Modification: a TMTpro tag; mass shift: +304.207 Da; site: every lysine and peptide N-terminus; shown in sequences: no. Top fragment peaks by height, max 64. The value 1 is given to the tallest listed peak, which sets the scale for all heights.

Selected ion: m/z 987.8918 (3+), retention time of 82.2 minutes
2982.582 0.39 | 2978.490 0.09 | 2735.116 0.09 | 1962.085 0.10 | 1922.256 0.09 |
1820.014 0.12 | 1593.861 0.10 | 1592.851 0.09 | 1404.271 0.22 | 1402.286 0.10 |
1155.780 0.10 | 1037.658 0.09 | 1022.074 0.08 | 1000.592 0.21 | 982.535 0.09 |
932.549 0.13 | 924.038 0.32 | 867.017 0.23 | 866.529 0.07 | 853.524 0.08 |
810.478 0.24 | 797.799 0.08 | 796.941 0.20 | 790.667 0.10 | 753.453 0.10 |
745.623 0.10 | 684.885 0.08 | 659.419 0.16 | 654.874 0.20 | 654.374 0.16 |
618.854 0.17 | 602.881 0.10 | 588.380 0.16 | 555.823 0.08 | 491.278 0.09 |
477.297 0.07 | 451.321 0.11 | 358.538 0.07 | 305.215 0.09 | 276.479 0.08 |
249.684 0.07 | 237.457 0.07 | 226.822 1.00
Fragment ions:
mz,ion
305.215,whole tag
451.321,y1
588.380,y2
618.854,b8++
654.374,b9++
654.874,b9++ iso1
659.419,y3
796.941,b12++
1000.592,y6
1592.851,b12
1593.861,b12 iso1
1962.085,b16
Sequences that fit:
  RTNVSNIFAIGDIAGQPMLAHK: 90%
Theoretical neutral mass: 2960.6515 Da | Explained intensity: 27% | Bond coverage: 7 of 21 | Protein: Dihydrolipoyl dehydrogenase (pdhD, Q6MPR7) | Precursor neutral mass: 2960.654 Da | Residues whose order the peaks leave open: R1-F8, I10-D12, I13-Q16, P17-L19

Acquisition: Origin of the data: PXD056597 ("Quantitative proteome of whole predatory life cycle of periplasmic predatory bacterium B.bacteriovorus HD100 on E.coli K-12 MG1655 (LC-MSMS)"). The sample was obtained from Bdellovibrio bacteriovorus HD100. The sample: strain: HD100 and K-12 MG1655; material: cell pellet; genotype: wild type; medium: Ca/HEPES buffer. The enzyme used for digestion was trypsin. Instrument = Orbitrap Fusion Lumos.